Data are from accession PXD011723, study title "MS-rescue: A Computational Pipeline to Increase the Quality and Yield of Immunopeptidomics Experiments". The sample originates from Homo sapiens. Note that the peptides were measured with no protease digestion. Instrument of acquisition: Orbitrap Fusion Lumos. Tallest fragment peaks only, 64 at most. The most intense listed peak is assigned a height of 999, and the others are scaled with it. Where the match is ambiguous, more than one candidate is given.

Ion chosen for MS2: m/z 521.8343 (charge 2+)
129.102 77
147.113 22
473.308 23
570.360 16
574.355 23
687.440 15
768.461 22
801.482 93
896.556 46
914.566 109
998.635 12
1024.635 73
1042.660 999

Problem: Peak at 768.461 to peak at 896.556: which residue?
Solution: It works out to 128.095, which fits lysine (K) (residue mass 128.095).

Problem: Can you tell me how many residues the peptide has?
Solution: 9 residues in total.

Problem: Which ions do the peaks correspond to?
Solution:
ion	m/z
y(1)-18	129.10
y(1)	147.11
y(4)	473.31
b(5)	570.36
y(5)	574.36
y(6)	687.44
b(7)	768.46
y(7)	801.48
b(8)	896.56
y(8)	914.57
precursor	1042.66

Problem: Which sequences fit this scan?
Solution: {"KLNITPTKK": 0.99}

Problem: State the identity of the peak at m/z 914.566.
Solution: What appears at m/z 914.566 is y(8), namely the last 8 residues (LNITPTKK), charge 1+.

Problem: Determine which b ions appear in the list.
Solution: b5, b7 and b8.

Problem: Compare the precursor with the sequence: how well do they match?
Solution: Theory gives m/z 521.8346; the error is then -0.6 ppm.

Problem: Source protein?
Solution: Transcription elongation factor SPT6 (SUPT6H, Q7KZ85), residues 615 to 623.